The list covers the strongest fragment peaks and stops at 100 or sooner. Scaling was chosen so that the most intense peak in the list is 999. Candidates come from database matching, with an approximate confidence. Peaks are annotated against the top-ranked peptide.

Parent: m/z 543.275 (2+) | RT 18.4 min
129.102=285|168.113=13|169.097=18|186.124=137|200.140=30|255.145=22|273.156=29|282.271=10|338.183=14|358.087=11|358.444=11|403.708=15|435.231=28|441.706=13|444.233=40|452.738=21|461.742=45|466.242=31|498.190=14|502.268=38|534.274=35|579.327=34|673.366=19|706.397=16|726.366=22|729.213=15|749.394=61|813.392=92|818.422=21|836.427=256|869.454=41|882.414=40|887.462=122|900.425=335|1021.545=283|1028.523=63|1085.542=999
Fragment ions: 338.183 is y2 +RY, 466.242 is y3 +Q, 579.327 is y4 +I, 726.366 is y5 +M[Oxidation], 813.392 is y6 +S, 900.425 is y7 +S, 1028.523 is y8 +K, 186.124 is b2 +GK, 273.156 is b3 +S, 452.738 is b8(2+), 749.394 is y6-64, 836.427 is y7-64, 882.414 is y7-18, 168.113 is b2-18, 169.097 is b2-17, 255.145 is b3-18, 534.274 is precursor-18(2+), 1085.542 is precursor
Peptide matches:
1. GKSSM[Oxidation]IQRY	firm
Modifications: oxidation on M5
Elemental formula: C45H76N14O15S
Theoretical neutral mass: 1084.5335 Da
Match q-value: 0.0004
Protein match: Ras-related protein Rab-23 (RAB23, Q9ULC3)
Taxon: Homo sapiens
Observed mass: 1084.535 Da
Residues the ladder does not order: none

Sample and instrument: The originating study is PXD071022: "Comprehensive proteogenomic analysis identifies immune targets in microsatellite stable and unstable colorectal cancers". The material is from Homo sapiens. The workflow contained no protease digestion step. Instrument | Orbitrap Ascend.